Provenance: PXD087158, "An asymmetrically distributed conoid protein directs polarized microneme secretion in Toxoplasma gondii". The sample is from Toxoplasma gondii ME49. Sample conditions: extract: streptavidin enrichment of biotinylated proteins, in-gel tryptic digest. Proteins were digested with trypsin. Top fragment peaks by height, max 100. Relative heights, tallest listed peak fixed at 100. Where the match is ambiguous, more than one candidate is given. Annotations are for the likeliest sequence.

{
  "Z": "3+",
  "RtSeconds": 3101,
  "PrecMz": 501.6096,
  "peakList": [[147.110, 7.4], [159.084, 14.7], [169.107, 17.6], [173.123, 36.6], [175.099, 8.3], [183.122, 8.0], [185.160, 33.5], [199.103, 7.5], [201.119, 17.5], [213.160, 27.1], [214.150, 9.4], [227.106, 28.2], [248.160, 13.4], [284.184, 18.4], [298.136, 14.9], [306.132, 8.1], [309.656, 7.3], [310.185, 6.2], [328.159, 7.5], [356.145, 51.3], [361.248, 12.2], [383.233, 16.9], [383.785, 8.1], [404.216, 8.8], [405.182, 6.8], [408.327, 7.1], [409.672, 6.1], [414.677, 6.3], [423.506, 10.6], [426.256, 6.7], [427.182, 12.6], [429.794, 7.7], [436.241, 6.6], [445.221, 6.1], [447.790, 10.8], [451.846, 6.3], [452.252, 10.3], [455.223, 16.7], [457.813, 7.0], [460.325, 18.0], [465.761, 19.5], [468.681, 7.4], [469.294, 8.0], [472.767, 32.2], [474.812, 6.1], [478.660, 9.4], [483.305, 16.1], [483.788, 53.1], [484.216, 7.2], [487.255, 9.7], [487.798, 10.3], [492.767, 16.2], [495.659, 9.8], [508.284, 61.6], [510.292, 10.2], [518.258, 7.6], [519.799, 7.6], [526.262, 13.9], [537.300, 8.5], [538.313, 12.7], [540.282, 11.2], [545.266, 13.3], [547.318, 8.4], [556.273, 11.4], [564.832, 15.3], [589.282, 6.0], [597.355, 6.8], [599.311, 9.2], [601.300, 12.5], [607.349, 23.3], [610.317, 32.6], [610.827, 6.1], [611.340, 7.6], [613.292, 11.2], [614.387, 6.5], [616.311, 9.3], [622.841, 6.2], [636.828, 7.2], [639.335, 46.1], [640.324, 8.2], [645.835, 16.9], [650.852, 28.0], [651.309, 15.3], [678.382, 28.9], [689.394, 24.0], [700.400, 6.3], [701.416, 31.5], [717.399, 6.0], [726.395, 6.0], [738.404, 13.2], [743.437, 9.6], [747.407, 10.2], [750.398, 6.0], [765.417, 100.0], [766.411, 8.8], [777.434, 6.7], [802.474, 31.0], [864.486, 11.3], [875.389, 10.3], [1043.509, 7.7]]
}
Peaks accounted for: y2 +TK (248.160), y3 +L (361.248), y5 +M[Oxidation]V (607.349), y6 +A (678.382), y7 +S (765.417), y8 +V (864.486), y11^2+ +PEE (610.317), y12^2+ +A (645.835), b2 +VL (213.160), b5 +APE (510.292), b6 +E (639.335), b7 +V (738.404), b10 +SAM[Oxidation] (1043.509), y6-CH4SO (614.387), y7-CH4SO (701.416), y7-H2O (747.407), y12-H2O^2+ (636.828), a6 (611.340), int(PEE) (356.145), int(VSAM[Oxidation]) (405.182), int(APEE) (427.182)
Interpretation: VLAPEEVSAM[Oxidation]VLTK (prob. 99%)
Modified residues: oxidation on M10
Bond coverage: 10 of 13